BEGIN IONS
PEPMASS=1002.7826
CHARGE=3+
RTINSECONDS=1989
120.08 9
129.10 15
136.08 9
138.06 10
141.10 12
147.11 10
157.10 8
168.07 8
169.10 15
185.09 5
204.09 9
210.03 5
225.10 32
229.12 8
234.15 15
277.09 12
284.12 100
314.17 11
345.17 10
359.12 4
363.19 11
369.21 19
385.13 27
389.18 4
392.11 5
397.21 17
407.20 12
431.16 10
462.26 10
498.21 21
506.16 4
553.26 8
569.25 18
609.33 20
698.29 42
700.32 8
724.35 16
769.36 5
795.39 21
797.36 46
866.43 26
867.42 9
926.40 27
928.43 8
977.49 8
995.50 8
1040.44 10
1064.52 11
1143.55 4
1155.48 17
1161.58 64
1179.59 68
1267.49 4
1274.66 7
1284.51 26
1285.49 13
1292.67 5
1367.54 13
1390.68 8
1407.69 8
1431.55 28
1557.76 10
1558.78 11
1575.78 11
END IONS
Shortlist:
#1 SHC[Carbamidomethyl]IAEVENDEM[Oxidation]PADLP[Oxidation]SLAADFVESK | 0.35
#2 none of these | 0.65
Precursor neutral mass: 3005.326 Da
Labelled peaks: 120.08 is immonium F | 129.10 is y1-18 | 141.10 is PA-28 internal | 147.11 is y1 | 169.10 is PA internal | 225.10 is b2 | 229.12 is EV internal | 234.15 is y2 | 277.09 is EM[Oxidation] internal | 284.12 is PAD internal | 314.17 is IAE internal | 345.17 is y3-18 | 359.12 is END internal | 363.19 is y3 | 385.13 is b3 | 392.11 is DEM[Oxidation] internal | 397.21 is PADL internal | 431.16 is M[Oxidation]PAD internal | 462.26 is y4 | 498.21 is b4 | 506.16 is NDEM[Oxidation] internal | 569.25 is b5 | 609.33 is y5 | 698.29 is b6 | 724.35 is y6 | 769.36 is a7 | 795.39 is y7 | 797.36 is b7 | 866.43 is y8 | 926.40 is b8 | 1040.44 is b9 | 1155.48 is b10 | 1161.58 is y11-18 | 1179.59 is y11 | 1267.49 is b11-17 | 1274.66 is y12-18 | 1284.51 is b11 | 1292.67 is y12 | 1390.68 is y13-17 | 1407.69 is y13 | 1431.55 is b12 | 1557.76 is y15-18 | 1558.78 is y15-17 | 1575.78 is y15

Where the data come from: Origin (species): Homo sapiens. Serum diluted in 8 M urea, reduced (DTT), alkylated (IAA), trypsin digested, SepPak desalted; 500 ng on EASY-nLC 1200 with 40 cm C18 column, Q Exactive HF, data-dependent top-15 HCD. Peptides were generated by digestion with trypsin. MS/MS on Q Exactive HF, fragmentation by HCD.